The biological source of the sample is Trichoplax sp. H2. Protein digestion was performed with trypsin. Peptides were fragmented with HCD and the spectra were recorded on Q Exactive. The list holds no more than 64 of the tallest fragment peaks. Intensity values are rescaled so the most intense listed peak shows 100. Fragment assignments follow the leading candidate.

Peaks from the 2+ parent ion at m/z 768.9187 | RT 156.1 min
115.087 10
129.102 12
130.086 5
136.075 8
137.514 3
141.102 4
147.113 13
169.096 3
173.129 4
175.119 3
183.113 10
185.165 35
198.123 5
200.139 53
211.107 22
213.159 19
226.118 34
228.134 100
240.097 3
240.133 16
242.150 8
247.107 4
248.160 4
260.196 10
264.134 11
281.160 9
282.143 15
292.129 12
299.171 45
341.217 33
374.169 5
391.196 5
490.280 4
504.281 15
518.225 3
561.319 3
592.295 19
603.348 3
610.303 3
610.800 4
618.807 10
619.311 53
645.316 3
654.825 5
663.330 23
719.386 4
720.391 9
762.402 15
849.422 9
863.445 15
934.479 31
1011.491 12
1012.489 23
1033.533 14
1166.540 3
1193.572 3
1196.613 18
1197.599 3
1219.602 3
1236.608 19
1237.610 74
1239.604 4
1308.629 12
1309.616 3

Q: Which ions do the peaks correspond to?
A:
147.113,y1
248.160,y2
592.295,y6
663.330,y7
762.402,y8
863.445,y9
934.479,y10
1196.613,y12
719.386,y14++
213.159,b2
341.217,b3
504.281,b4
603.348,b5
129.102,y1-H2O
130.086,y1-NH3
645.316,y7-H2O
185.165,a2
391.196,int(QYV)
136.075,Imm-Y

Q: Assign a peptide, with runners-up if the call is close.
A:
1. VIQYVATVAGTGETK - almost certain
Probable co-eluting peptide: NLAPQYESAATELK, charge 2, m/z 767.89; its peaks: b2 228.134, y2 260.196, b3 299.171, y5 561.319, y9 1011.491, y11 1236.608